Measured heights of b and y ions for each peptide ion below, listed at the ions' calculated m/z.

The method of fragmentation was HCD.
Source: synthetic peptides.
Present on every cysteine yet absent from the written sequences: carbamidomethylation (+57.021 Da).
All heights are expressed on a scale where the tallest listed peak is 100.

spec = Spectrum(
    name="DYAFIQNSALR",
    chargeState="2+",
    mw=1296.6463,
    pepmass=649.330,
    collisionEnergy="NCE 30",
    mz=[175.119, 279.098, 288.203, 350.135, 359.240, 401.233, 446.272, 497.203, 560.315, 610.287, 688.374, 801.458, 948.526, 1019.563],
    int=[14, 100, 4, 97, 6, 8, 10, 18, 34, 4, 99, 88, 65, 38],
    annotation=["y1", "b2", "y2", "b3", "y3", "y7++", "y4", "b4", "y5", "b5", "y6", "y7", "y8", "y9"]
)

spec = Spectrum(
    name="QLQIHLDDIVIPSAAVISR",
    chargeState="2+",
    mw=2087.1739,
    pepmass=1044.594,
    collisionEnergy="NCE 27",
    mz=[175.119, 242.150, 370.208, 483.293, 620.352, 733.436, 800.462, 803.452, 848.462, 859.994, 913.547, 924.023, 963.489, 980.565, 1012.615, 1076.573, 1125.699, 1175.642, 1240.726, 1288.726, 1355.753, 1468.837, 1605.896, 1718.980],
    int=[3, 3, 16, 9, 13, 14, 100, 33, 4, 10, 27, 15, 8, 4, 25, 12, 17, 18, 16, 32, 41, 32, 32, 3],
    annotation=["y1", "b2", "b3", "b4", "b5", "b6", "y8", "y15++", "b7", "y16++", "y9", "y17++", "b8", "y18++", "y10", "b9", "y11", "b10", "y12", "b11", "y13", "y14", "y15", "y16"]
)

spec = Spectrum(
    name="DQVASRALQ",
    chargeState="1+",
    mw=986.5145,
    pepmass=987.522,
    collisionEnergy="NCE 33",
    mz=[147.076, 244.093, 260.160, 331.198, 343.161, 414.198, 487.299, 501.230, 574.331, 645.368, 657.331, 728.369, 744.436, 841.453, 872.495],
    int=[5, 25, 4, 2, 24, 12, 3, 4, 3, 3, 21, 7, 6, 19, 100],
    annotation=["y1", "b2", "y2", "y3", "b3", "b4", "y4", "b5", "y5", "y6", "b6", "b7", "y7", "b8", "y8"]
)